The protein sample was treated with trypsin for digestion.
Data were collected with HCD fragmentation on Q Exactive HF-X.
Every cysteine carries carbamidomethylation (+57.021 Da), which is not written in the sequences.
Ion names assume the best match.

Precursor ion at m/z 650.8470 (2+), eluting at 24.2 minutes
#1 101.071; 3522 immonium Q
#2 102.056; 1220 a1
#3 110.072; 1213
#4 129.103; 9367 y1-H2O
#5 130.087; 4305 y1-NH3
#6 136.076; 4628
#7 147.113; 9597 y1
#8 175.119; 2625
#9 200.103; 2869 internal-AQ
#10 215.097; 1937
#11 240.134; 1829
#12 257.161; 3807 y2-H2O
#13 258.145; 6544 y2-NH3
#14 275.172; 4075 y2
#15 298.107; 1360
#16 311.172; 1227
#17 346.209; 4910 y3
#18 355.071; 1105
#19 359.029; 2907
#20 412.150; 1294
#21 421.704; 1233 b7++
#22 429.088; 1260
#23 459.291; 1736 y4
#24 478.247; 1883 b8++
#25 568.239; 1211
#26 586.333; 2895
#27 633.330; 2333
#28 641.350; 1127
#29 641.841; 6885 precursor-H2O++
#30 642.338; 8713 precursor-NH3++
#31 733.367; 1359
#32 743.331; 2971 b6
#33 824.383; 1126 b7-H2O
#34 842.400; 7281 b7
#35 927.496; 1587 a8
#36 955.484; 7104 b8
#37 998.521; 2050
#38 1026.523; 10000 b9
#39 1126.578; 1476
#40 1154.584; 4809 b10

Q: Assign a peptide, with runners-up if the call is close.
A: EQERAEVLAQK
Certainty: near certain

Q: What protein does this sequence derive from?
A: WSC domain-containing protein (Esi_0012_0076, D8LDH3), residues 101 to 111.

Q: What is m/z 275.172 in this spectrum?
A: The ion observed at m/z 275.172 is y2. It represents the last 2 residues (QK), charge 1+.

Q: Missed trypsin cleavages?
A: 1, C-terminal to R4.

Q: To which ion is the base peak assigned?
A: Ion: b9. m/z: 1026.523. Corresponds to the first 9 residues (EQERAEVLA), charge 1+.